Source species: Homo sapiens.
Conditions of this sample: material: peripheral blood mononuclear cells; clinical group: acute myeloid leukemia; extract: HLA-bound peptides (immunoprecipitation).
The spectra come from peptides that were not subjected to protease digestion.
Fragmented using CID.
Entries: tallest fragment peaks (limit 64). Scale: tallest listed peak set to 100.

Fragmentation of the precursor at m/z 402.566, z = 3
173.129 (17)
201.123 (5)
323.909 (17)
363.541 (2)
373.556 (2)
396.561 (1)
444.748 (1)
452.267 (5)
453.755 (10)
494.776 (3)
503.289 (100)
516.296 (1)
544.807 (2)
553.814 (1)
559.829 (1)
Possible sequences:
1. SIVGRPRHQGV (99%)
Mods: none
Molecular formula: C51H88N20O14
Monoisotopic mass: 1204.6789 Da
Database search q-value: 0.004
Order not fixed by the main ion series: G4-H8
What each peak is:
ion	m/z
y8^2	453.755
y9^2	503.289
y10^2	559.829
y10^3	373.556
b2	201.123
b8^2	452.267
b9^2	516.296
b10^2	544.807
y9-NH3^2	494.776
a2	173.129
precursor-H2O^3	396.561